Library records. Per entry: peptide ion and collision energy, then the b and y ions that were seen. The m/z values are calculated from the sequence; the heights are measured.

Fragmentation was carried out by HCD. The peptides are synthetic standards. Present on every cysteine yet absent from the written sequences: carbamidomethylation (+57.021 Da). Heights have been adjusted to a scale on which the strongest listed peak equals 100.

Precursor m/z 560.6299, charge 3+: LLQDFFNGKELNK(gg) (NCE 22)
227.175 39 b_2
261.156 12 y_1
355.234 6 b_3
375.199 6 y_2
458.746 3 y_7++
470.261 2 b_4
488.283 1 y_3
532.282 6 b_9++
596.803 2 b_10++
605.814 6 y_9++
617.329 4 b_5
663.328 24 y_10++
727.357 100 y_11++
783.899 21 y_12++
802.442 3 y_6
916.485 3 y_7
1063.557 2 b_9
1210.621 1 y_9

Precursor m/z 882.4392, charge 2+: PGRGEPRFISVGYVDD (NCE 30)
249.072 3 y_2
311.183 6 b_3
348.140 2 y_3
497.247 29 b_5
505.780 2 b_9++
511.203 1 y_4
549.296 3 b_10++
598.830 4 b_11++
627.341 3 b_12++
708.873 7 b_13++
750.401 4 b_7
758.407 5 b_14++
805.402 2 y_14++
815.920 100 b_15++
833.913 3 y_15++
867.409 2 y_8
1267.632 19 y_11
1453.696 3 y_13

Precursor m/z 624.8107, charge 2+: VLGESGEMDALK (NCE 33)
147.113 10 y_1
213.160 50 b_2
260.197 6 y_2
270.181 17 b_3
331.234 15 y_3
399.224 3 b_4
446.261 11 y_4
575.276 4 y_11++
577.301 14 y_5
706.344 4 y_6
763.365 18 y_7
850.398 40 y_8
979.440 9 y_9
1036.462 100 y_10
1149.546 11 y_11

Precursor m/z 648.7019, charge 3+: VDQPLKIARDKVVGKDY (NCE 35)
182.081 75 y_1
215.103 66 b_2
297.108 48 y_2
343.161 44 b_3
397.742 3 b_7++
425.203 22 y_3
482.225 51 y_4
511.311 43 b_9++
553.298 5 b_5
575.814 9 y_10++
581.293 29 y_5
632.356 18 y_11++
632.872 19 b_11++
680.361 7 y_6
682.406 9 b_12++
696.404 34 y_12++
731.941 7 b_13++
752.946 20 y_13++
760.451 6 b_14++
794.477 15 b_7
801.472 100 y_14++
808.456 11 y_7
824.499 10 b_15++
865.502 7 y_15++
923.015 21 y_16++
1150.621 9 y_10
1263.706 7 y_11
1264.737 9 b_11
1363.806 5 b_12
1391.801 8 y_12

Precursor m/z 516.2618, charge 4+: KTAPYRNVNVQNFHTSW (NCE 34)
205.097 29 y_1
230.150 8 b_2
292.129 7 y_2
301.187 9 b_3
348.858 2 b_9+++
359.206 3 b_6++
393.177 2 y_3
398.240 2 b_4
416.227 24 b_7++
465.761 43 b_8++
522.783 100 b_9++
530.236 16 y_4
557.290 2 b_14+++
572.317 20 b_10++
590.973 2 b_15+++
636.346 4 b_11++
677.304 6 y_5
693.368 5 b_12++
766.902 3 b_13++
791.347 16 y_6
831.447 1 b_7
919.406 3 y_7
1044.558 4 b_9